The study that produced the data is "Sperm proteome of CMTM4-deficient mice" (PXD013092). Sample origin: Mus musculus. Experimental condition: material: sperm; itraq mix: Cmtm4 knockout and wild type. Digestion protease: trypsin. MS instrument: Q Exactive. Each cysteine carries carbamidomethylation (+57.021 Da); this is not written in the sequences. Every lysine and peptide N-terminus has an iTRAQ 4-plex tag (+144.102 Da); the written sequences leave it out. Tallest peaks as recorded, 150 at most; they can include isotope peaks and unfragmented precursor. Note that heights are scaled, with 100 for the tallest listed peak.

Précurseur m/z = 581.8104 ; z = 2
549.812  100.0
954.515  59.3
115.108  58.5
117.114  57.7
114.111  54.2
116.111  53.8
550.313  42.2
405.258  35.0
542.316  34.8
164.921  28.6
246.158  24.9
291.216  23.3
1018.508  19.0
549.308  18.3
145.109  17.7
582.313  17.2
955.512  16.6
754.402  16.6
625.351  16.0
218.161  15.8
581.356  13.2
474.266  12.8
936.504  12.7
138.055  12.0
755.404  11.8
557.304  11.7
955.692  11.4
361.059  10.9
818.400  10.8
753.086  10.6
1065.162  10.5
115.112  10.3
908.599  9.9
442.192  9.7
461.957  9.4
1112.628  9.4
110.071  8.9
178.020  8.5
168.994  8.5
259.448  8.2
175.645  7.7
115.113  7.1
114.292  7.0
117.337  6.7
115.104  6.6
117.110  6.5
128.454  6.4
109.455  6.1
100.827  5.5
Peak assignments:
ion	m/z
y1	291.216
y2	405.258
y3	542.316
y5	818.400
b1	246.158
b3	474.266
y4-CH4SO	625.351
y5-CH4SO	754.402
b4-CH4SO	557.304
a1	218.161
parent-CH4SO++	549.812
imm. H	110.071
intact tag	145.109
reporter	114.111
reporter	115.104
reporter	115.108
reporter	115.112
reporter	115.113
reporter	116.111
reporter	117.110
reporter	117.114
parent-CH4SO++ isotope	550.313
y5-CH4SO isotope	755.404
Likeliest peptide: TVEM[+15.9949]HNK, probability 0.99
Elemental formula: C43[13C]6H83N13[15N]2O15S; Bonds covered: 6 of 6; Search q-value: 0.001; Order taken from the database: none